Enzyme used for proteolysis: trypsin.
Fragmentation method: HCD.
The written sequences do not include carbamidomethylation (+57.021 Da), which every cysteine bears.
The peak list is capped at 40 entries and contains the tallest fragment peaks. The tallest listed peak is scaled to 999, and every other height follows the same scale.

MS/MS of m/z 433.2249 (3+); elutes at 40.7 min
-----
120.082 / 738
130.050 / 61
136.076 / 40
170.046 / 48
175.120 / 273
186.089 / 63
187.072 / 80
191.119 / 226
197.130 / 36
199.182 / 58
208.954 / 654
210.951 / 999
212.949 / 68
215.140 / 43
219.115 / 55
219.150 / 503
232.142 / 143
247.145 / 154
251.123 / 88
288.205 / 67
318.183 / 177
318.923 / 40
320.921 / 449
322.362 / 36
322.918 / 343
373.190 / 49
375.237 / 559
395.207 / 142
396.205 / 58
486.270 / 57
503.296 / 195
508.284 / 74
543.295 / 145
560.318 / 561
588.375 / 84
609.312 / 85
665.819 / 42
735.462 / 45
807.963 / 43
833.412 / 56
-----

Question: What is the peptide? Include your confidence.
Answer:
#1 FVAFSGEGQSLR [99%]

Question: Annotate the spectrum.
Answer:
175.120: y(1) +R
288.205: y(2) +L
375.237: y(3) +S
503.296: y(4) +Q
560.318: y(5) +G
833.412: y(8) +SGE
247.145: b(2) +FV
318.183: b(3) +A
609.312: b(6) +FSG
486.270: y(4)-NH3
543.295: y(5)-NH3
219.150: a(2)
186.089: int(GQ)
187.072: int(GE)
191.119: int(AF-CO)
219.115: int(AF)
120.082: Imm-F

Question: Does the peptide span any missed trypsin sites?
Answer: Zero.